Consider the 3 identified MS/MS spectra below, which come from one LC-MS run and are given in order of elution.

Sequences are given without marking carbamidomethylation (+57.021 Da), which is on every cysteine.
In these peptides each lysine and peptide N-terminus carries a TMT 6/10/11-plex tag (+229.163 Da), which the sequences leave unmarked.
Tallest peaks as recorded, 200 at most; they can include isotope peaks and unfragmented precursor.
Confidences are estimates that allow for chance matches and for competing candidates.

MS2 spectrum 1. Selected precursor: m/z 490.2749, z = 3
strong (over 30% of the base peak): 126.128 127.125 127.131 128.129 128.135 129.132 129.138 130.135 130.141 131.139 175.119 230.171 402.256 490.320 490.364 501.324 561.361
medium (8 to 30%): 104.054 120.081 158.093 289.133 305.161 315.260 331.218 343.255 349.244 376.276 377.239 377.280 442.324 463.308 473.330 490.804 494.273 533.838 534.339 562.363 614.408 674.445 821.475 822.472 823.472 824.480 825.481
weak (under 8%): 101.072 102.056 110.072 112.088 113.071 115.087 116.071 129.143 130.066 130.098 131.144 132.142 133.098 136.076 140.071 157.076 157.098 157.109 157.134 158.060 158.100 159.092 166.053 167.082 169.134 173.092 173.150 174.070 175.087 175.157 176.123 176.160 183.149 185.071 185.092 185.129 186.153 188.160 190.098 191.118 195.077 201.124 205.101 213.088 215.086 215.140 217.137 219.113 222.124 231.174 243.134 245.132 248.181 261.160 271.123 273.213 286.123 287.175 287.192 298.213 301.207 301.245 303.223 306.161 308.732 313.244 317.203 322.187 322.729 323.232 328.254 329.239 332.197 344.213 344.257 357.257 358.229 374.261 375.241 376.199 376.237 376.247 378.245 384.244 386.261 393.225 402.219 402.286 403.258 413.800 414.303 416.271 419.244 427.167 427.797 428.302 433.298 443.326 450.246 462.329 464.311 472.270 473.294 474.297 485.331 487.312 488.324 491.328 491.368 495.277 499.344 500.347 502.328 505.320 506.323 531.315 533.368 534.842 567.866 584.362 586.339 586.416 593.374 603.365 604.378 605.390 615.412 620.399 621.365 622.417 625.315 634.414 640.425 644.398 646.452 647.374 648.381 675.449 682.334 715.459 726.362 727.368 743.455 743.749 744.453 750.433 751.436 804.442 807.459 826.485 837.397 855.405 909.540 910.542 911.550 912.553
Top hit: TAVLETMTAFR
Match confidence: very strong
Calculated mass: 1467.7958 Da
Matched intensity: 54%
Bonds covered: 10 of 10
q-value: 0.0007
Protein match: Delta-aminolevulinic acid dehydratase (Alad, P10518)
Neutral mass: 1467.803 Da
Marked peaks: 175.119 -> y1 | 322.187 -> y2 | 393.225 -> y3 | 494.273 -> y4 | 625.315 -> y5 | 726.362 -> y6 | 855.405 -> y7 | 331.218 -> b1 | 402.256 -> b2 | 501.324 -> b3 | 614.408 -> b4 | 743.455 -> b5 | 157.109 -> y1-H2O | 158.093 -> y1-NH3 | 305.161 -> y2-NH3 | 376.199 -> y3-NH3 | 837.397 -> y7-H2O | 384.244 -> b2-H2O | 303.223 -> a1 | 374.261 -> a2 | 473.330 -> a3 | 586.416 -> a4 | 715.459 -> a5 | 102.056 -> E immonium | 104.054 -> M immonium | 112.088 -> R-NH3 immonium | 120.081 -> F immonium | 230.171 -> intact tag | 126.128 -> tag reporter | 127.125 -> tag reporter | 127.131 -> tag reporter | 128.129 -> tag reporter | 128.135 -> tag reporter | 129.132 -> tag reporter | 129.138 -> tag reporter | 129.143 -> tag reporter | 130.135 -> tag reporter | 130.141 -> tag reporter | 131.139 -> tag reporter | 131.144 -> tag reporter | 132.142 -> tag reporter isotope | 176.123 -> y1 isotope | 231.174 -> intact tag isotope | 403.258 -> b2 isotope | 495.277 -> y4 isotope | 502.328 -> b3 isotope | 615.412 -> b4 isotope | 727.368 -> y6 isotope | 744.453 -> b5 isotope

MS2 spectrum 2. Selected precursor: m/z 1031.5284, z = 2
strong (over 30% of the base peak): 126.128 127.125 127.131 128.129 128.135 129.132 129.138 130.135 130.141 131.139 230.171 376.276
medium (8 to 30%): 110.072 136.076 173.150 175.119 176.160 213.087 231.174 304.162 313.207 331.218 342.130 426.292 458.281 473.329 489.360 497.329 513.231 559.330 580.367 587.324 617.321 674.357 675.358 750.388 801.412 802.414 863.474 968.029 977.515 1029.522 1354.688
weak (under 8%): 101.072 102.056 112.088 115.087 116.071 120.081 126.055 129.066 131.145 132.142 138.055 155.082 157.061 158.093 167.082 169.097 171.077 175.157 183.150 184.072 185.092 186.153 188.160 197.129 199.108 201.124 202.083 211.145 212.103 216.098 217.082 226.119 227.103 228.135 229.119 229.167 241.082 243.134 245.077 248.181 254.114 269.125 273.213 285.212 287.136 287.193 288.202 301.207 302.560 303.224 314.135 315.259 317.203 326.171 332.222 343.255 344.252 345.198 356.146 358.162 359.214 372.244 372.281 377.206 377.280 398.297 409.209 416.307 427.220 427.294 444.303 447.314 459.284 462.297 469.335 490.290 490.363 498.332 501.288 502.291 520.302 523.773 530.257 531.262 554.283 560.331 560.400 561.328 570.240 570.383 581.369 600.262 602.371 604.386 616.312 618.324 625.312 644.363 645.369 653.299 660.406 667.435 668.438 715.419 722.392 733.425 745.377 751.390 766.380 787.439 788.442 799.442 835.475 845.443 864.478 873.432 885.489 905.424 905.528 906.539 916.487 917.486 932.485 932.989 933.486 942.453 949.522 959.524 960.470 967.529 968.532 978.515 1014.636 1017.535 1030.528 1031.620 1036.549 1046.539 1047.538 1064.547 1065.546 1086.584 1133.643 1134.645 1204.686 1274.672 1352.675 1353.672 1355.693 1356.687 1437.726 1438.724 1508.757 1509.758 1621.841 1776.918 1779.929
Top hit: M(ox)LAM(ox)PLDLDALSPEER
Match confidence: strong
Calculated mass: 2061.0325 Da
Matched intensity: 54%
Bonds covered: 8 of 15
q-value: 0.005
Protein match: Large ribosomal subunit protein mL55 (Mrpl55, Q9CZ83)
Neutral mass: 2061.042 Da
Marked peaks: 175.119 -> y1 | 304.162 -> y2 | 530.257 -> y4 | 801.412 -> y7 | 1029.522 -> y9 | 1354.688 -> y12 | 377.206 -> b1 | 490.290 -> b2 | 158.093 -> y1-NH3 | 287.136 -> y2-NH3 | 513.231 -> y4-NH3 | 600.262 -> y5-NH3 | 1437.726 -> y13-CH4SO | 1508.757 -> y14-CH4SO | 1621.841 -> y15-CH4SO | 426.292 -> b2-CH4SO | 497.329 -> b3-CH4SO | 644.363 -> b4-CH4SO | 462.297 -> a2 | 102.056 -> E immonium | 112.088 -> R-NH3 immonium | 230.171 -> intact tag | 126.128 -> tag reporter | 127.125 -> tag reporter | 127.131 -> tag reporter | 128.129 -> tag reporter | 128.135 -> tag reporter | 129.132 -> tag reporter | 129.138 -> tag reporter | 130.135 -> tag reporter | 130.141 -> tag reporter | 131.139 -> tag reporter | 131.145 -> tag reporter | 132.142 -> tag reporter isotope | 231.174 -> intact tag isotope | 427.294 -> b2-CH4SO isotope | 498.332 -> b3-CH4SO isotope | 531.262 -> y4 isotope | 645.369 -> b4-CH4SO isotope | 802.414 -> y7 isotope | 1030.528 -> y9 isotope | 1355.693 -> y12 isotope | 1356.687 -> y12 2nd isotope | 1438.724 -> y13-CH4SO isotope | 1509.758 -> y14-CH4SO isotope

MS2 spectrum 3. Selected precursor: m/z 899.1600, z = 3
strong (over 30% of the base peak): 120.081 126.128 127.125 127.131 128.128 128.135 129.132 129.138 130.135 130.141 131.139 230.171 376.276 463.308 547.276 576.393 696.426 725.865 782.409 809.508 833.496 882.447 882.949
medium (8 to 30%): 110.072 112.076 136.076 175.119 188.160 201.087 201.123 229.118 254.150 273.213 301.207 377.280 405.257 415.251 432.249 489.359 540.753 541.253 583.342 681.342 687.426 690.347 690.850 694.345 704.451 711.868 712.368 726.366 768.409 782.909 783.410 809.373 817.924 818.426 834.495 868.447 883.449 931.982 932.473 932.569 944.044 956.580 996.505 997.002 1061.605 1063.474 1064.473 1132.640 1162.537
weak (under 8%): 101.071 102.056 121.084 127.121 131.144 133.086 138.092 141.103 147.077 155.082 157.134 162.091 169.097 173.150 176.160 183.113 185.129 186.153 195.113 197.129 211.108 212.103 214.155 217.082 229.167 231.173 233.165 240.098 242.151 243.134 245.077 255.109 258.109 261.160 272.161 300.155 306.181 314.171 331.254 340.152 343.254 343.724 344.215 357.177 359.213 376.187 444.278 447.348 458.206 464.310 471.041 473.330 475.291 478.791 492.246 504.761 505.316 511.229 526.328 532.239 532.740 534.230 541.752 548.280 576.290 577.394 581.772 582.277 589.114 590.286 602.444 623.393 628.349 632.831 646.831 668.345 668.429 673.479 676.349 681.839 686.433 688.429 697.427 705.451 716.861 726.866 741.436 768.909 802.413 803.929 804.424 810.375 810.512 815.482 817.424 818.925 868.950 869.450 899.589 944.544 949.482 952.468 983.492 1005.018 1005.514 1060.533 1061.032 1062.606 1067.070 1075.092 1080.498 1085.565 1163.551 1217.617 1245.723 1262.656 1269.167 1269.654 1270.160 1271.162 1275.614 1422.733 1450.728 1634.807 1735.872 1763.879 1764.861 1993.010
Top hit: AMDFDRDVLSALAEVEQLSK
Match confidence: strong
Calculated mass: 2694.4304 Da
Matched intensity: 81%
Bonds covered: 18 of 19
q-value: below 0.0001
Protein match: Laminin subunit beta-1 (Lamb1, P02469)
Neutral mass: 2694.458 Da
Marked peaks: 376.276 -> y1 | 463.308 -> y2 | 576.393 -> y3 | 704.451 -> y4 | 833.496 -> y5 | 932.569 -> y6 | 1061.605 -> y7 | 1132.640 -> y8 | 1245.723 -> y9 | 944.044 -> y15++ | 1075.092 -> y17++ | 301.207 -> b1 | 432.249 -> b2 | 547.276 -> b3 | 694.345 -> b4 | 809.373 -> b5 | 1080.498 -> b7 | 540.753 -> b7++ | 590.286 -> b8++ | 646.831 -> b9++ | 690.347 -> b10++ | 1450.728 -> b11 | 725.865 -> b11++ | 782.409 -> b12++ | 817.924 -> b13++ | 1763.879 -> b14 | 882.447 -> b14++ | 931.982 -> b15++ | 996.505 -> b16++ | 1060.533 -> b17++ | 687.426 -> y4-NH3 | 343.724 -> y4-H2O++ | 344.215 -> y4-NH3++ | 815.482 -> y5-H2O | 1063.474 -> b7-NH3 | 532.239 -> b7-NH3++ | 1162.537 -> b8-NH3 | 581.772 -> b8-NH3++ | 681.342 -> b10-H2O++ | 716.861 -> b11-H2O++ | 273.213 -> a1 | 1422.733 -> a11 | 157.134 -> internal-AL-CO | 183.113 -> internal-LS-H2O | 185.129 -> internal-AL | 201.087 -> internal-AE | 201.123 -> internal-LS | 211.108 -> internal-EV-H2O | 214.155 -> internal-QL-CO | 229.118 -> internal-EV | 240.098 -> internal-EQ-H2O | 242.151 -> internal-QL | 254.150 -> internal-LSA-H2O | 258.109 -> internal-EQ | 272.161 -> internal-LSA | 300.155 -> internal-AEV | 314.171 -> internal-LAE | 357.177 -> internal-VEQ | 534.230 -> internal-DFDR | 101.071 -> Q immonium | 102.056 -> E immonium | 120.081 -> F immonium | 230.171 -> intact tag | 126.128 -> tag reporter | 127.121 -> tag reporter | 127.125 -> tag reporter | 127.131 -> tag reporter | 128.128 -> tag reporter | 128.135 -> tag reporter | 129.132 -> tag reporter | 129.138 -> tag reporter | 130.135 -> tag reporter | 130.141 -> tag reporter | 131.139 -> tag reporter | 131.144 -> tag reporter | 121.084 -> F immonium isotope | 231.173 -> intact tag isotope | 377.280 -> y1 isotope | 464.310 -> y2 isotope | 532.740 -> b7-NH3++ isotope | 541.253 -> b7++ isotope | 541.752 -> b7++ 2nd isotope | 548.280 -> b3 isotope | 577.394 -> y3 isotope | 582.277 -> b8-NH3++ isotope | 681.839 -> b10-H2O++ isotope | 688.429 -> y4-NH3 isotope | 690.850 -> b10++ isotope | 705.451 -> y4 isotope | 726.366 -> b11++ isotope | 726.866 -> b11++ 2nd isotope | 782.909 -> b12++ isotope | 783.410 -> b12++ 2nd isotope | 810.375 -> b5 isotope | 818.426 -> b13++ isotope | 818.925 -> b13++ 2nd isotope | 834.495 -> y5 isotope | 882.949 -> b14++ isotope | 883.449 -> b14++ 2nd isotope | 944.544 -> y15++ isotope | 997.002 -> b16++ isotope | 1061.032 -> b17++ isotope | 1062.606 -> y7 isotope | 1064.473 -> b7-NH3 isotope

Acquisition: Species: Mus musculus. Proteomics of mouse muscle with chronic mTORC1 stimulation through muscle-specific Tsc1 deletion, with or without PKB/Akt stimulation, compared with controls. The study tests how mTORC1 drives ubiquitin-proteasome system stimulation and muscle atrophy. Recorded for this sample: material: skeletal muscle. Proteolytic enzyme: trypsin. The mass spectrometer was Q Exactive HF.